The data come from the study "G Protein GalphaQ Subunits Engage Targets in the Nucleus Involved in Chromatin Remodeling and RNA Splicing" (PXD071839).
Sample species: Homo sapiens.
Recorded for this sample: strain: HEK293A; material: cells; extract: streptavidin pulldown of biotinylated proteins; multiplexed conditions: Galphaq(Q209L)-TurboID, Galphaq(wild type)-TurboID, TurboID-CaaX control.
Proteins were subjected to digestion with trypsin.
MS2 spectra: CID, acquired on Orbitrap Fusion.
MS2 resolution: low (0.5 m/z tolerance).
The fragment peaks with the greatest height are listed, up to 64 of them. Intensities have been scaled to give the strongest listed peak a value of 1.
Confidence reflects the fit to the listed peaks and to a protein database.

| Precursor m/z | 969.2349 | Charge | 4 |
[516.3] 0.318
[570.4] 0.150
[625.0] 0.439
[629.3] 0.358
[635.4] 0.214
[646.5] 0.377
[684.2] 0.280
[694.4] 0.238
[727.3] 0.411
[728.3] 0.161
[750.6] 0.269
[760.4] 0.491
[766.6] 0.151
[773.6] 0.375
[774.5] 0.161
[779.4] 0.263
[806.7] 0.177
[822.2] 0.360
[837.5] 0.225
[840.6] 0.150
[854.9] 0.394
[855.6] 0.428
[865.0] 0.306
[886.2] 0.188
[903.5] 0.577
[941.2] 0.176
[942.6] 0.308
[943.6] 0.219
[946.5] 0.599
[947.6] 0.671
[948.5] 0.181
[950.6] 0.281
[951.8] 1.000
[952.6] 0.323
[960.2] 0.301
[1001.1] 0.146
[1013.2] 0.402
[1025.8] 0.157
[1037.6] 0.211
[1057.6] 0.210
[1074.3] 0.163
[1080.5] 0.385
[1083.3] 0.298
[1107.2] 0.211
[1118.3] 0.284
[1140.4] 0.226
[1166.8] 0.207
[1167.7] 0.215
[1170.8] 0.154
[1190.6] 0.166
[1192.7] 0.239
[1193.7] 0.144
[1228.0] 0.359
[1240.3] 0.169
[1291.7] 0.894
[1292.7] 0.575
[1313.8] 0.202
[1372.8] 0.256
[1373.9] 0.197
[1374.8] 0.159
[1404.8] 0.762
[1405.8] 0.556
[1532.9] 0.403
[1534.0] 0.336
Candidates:
- [+304.2071]-K[+304.2071]ALVLDC[+57.0215]HYPEDEVGQEDEAESDIFSIR via the M+1 peak, probability 0.80
- [+304.2071]-K[+304.2071]ALVLDC[+57.0215]HYPEDEVGQ[+0.9840]EDEAESDIFSIR, probability 0.10
The extra dalton could be deamidation or an isotope peak.
Protein: Complement component 1 Q subcomponent-binding protein, mitochondrial (C1QBP, Q07021) | Residues: 180-207 | Organism: Homo sapiens | Precursor neutral mass: 3872.910 Da (M+1 peak)
Explained peaks (best match): 635.4: y5, 750.6: y6, 837.5: y7, 1037.6: y9, 1083.3: y19++, 951.8: y24+++, 625.0: b6++, 773.6: b8++, 760.4: b14+++, 779.4: b15+++, 865.0: b17+++, 946.5: b19+++, 1013.2: b21+++, 1080.5: b23+++, 1025.8: b12++ or y18-H2O++